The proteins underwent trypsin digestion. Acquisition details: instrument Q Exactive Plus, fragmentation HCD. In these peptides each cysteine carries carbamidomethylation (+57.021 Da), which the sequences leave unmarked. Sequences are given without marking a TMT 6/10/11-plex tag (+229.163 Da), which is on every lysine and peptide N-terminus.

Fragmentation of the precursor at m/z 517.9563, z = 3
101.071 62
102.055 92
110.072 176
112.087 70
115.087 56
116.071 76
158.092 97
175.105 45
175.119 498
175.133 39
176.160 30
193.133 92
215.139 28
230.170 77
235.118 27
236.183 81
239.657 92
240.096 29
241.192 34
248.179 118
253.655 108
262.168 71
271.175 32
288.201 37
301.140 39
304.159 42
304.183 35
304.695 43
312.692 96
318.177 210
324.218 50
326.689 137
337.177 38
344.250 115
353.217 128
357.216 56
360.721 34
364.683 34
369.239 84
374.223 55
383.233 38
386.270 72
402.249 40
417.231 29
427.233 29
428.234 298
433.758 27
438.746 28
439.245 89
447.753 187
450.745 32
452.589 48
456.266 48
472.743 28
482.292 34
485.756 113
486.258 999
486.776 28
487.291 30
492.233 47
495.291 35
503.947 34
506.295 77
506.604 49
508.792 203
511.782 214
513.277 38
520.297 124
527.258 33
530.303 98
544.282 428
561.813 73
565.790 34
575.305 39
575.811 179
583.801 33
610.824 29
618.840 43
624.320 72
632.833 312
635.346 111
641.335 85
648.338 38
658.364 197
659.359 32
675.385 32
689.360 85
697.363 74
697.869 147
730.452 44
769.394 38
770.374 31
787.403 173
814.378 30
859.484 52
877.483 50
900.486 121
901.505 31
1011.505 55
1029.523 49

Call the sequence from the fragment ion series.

For the precursor at m/z 517.9563 in charge state 3+, the neutral mass is 1550.847 Da.

The y-ion series, read from the C-terminus, with a start of 19.018 (water plus a proton):
y1 175.119: +156.101 = R
y2 288.201: +113.082 = L/I
y3 402.249: +114.048 = N
y4 530.303: +128.054 = Q
y5 658.364: +128.061 = Q
y6 787.403: +129.039 = E
y7 900.486: +113.083 = L/I
y8 1029.523: +129.037 = E
From the end of the y ladder to the whole peptide (MH+): 522.33 = tentatively H + R, after taking off the terminal +229.16, order unknown

Result: (522.33 Da)ELEQQNLR, incomplete where a mass is shown. Each L may be isoleucine.

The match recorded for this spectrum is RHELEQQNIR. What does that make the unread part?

522.33: [+229.1629]-RH, 522.323 by calculation
Whole peptide: calculated 1550.848 Da, measured 1550.847.

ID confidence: very high
Labelled peaks: 175.119 is y1, 288.201 is y2, 402.249 is y3, 530.303 is y4, 658.364 is y5, 787.403 is y6, 900.486 is y7, 450.745 is y7^2, 1029.523 is y8, 583.801 is y9^2, 386.270 is b1, 262.168 is b2^2, 326.689 is b3^2, 383.233 is b4^2, 447.753 is b5^2, 511.782 is b6^2, 575.811 is b7^2, 632.833 is b8^2, 158.092 is y1-17, 271.175 is y2-17, 513.277 is y4-17, 641.335 is y5-17, 769.394 is y6-18, 770.374 is y6-17, 253.655 is b2-17^2, 635.346 is b3-17, 318.177 is b3-17^2, 374.223 is b4-18^2, 438.746 is b5-18^2, 624.320 is b8-17^2, 101.071 is imm. Q, 102.055 is imm. E, 110.072 is imm. H, 112.087 is imm. R-17, 230.170 is tag ion